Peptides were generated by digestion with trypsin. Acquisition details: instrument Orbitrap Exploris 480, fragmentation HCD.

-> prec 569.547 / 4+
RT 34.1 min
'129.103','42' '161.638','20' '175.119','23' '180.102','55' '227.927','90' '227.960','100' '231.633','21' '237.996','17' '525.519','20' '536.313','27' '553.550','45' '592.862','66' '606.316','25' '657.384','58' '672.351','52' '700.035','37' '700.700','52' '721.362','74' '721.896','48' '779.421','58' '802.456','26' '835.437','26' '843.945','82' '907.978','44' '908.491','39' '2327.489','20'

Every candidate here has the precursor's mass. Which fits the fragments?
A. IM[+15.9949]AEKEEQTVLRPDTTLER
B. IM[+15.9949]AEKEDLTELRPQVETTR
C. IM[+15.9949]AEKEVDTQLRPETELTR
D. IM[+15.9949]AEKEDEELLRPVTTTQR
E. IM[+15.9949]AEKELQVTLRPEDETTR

D, i.e. IM[+15.9949]AEKEDEELLRPVTTTQR.

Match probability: 99%
Peak labels: 175.119: y(1), 536.313: y(9)++, 553.550: prec-CH4SO++++, 592.862: y(10)++, 606.316: y(5), 657.384: y(11)++, 672.351: y(17)+++, 721.362: y(18)+++, 721.896: y(12)++, 779.421: y(13)++, 802.456: y(7), 835.437: b(14)++, 843.945: y(14)++, 907.978: y(15)++